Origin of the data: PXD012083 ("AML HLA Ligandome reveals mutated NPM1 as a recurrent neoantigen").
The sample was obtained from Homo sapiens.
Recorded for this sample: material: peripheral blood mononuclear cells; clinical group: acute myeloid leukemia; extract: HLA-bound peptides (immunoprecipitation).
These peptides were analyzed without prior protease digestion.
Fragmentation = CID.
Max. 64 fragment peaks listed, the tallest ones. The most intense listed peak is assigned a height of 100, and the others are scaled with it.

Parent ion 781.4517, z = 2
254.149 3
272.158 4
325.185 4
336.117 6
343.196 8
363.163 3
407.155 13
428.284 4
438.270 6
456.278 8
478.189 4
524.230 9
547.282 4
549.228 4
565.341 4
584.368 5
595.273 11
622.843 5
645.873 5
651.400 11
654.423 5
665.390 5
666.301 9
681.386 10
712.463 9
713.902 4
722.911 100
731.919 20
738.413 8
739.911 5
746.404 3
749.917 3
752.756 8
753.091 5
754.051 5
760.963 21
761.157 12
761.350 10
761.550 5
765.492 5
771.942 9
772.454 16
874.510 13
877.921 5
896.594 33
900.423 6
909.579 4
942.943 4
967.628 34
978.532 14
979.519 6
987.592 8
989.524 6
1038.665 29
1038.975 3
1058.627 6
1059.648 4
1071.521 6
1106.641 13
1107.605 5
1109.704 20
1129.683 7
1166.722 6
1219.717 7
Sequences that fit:
1. SLAALKKALAAAGYDV (very strong)
Backbone bonds with an ion: 13 of 15
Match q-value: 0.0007
Observed mass: 1560.889 Da
Residues the ladder does not order: S1-L2, A8-L9
Peak identities:
254.149,b3-H2O
272.158,b3
325.185,b4-H2O
336.117,internal GYD
343.196,b4
363.163,internal AAGY
407.155,internal AGYD
428.284,a5
438.270,b5-H2O
456.278,b5
524.230,y5
584.368,b6
595.273,y6
645.873,y13++
665.390,b14++
666.301,y7
681.386,y14++
712.463,b7
713.902,b15-H2O++
722.911,b15++
765.492,b8-H2O
772.454,precursor-H2O++
896.594,b9
967.628,b10
978.532,y10
1038.665,b11
1106.641,y11
1109.704,b12
1166.722,b13
1219.717,y12